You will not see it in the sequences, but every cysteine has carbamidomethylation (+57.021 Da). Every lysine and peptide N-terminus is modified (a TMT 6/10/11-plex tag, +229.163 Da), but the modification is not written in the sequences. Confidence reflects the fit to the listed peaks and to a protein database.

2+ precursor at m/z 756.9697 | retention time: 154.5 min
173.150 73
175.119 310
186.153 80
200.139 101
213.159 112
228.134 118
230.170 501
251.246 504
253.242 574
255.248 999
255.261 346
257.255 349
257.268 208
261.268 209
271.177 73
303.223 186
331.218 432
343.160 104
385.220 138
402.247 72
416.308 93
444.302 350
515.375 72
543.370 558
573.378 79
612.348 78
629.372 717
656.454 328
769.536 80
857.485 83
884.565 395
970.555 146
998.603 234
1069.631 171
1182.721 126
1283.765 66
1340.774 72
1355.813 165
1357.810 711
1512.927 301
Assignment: TLVLLDNLNIR
ID confidence: high
Mods: only the fixed ones | Formula: C65[13C]4H122N17[15N]O19 | Monoisotopic mass: 1511.9238 Da | Precursor mass error: +0.7 ppm | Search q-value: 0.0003 | Protein match: Dolichyl-diphosphooligosaccharide--protein glycosyltransferase 48 kDa subunit (A0A3Q2FLN6) | Residues: 56-66
Ion assignments:
- y1+ +R, 175.119
- y3+ +NI, 402.247
- y5+ +NL, 629.372
- y7+ +LD, 857.485
- y9+ +VL, 1069.631
- y10+ +L, 1182.721
- b1+ +T, 331.218
- b2+ +L, 444.302
- b3+ +V, 543.370
- b4+ +L, 656.454
- b5+ +L, 769.536
- b6+ +D, 884.565
- b7+ +N, 998.603
- y2-NH3+, 271.177
- y3-NH3+, 385.220
- y5-NH3+, 612.348
- a1+, 303.223
- a2+, 416.308
- a3+, 515.375
- precursor+, 1512.927
- int. NL-CO, 200.139
- int. LV, 213.159
- int. NL, 228.134
- int. LDN, 343.160
- intact tag, 230.170

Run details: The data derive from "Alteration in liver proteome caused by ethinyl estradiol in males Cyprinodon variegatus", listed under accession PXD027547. In terms of species, the sample is from Cyprinodon variegatus. The sample was digested using trypsin. MS/MS acquired on LTQ Orbitrap Elite.